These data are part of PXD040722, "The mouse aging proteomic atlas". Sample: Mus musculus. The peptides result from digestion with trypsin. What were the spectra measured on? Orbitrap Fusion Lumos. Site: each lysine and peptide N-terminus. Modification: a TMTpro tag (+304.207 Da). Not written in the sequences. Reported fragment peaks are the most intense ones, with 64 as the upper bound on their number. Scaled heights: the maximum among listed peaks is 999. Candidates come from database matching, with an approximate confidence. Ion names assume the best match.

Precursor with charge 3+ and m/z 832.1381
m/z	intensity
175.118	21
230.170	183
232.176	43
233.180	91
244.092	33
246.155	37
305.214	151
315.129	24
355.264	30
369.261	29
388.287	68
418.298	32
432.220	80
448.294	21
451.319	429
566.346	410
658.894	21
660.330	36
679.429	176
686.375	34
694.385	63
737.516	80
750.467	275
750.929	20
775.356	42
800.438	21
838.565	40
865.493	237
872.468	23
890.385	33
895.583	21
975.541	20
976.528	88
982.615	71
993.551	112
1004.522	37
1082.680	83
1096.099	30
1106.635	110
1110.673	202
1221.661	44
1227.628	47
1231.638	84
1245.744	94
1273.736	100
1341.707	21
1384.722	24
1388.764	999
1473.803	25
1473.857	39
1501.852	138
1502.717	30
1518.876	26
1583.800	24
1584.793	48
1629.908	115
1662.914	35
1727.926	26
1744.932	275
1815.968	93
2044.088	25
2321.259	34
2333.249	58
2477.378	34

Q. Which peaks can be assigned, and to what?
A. y1 +K 451.319, y2 +D 566.346, y3 +I 679.429, y4 +A 750.467, y5 +D 865.493, y6 +Q 993.551, y7 +I 1106.635, y8 +D 1221.661, y9 +Y 1384.722, b1 +K 737.516, b1++ 369.261, b2 +T 838.565, b3 +G 895.583, b3++ 448.294, b4 +S 982.615, b5 +Q 1110.673, b6 +Y 1273.736, b7 +D 1388.764, b8 +I 1501.852, b9 +Q 1629.908, b10 +D 1744.932, b11 +A 1815.968, b13 +ID 2044.088, y6-H2O 975.541, y6-NH3 976.528, b7-NH3++ 686.375, a5 1082.680, a6 1245.744, a8 1473.857, internal QD 244.092, internal QDA 315.129, intact tag 305.214

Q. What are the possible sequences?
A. KTGSQYDIQDAIDK
Confidence in the match: very high, 99%
Also possible: none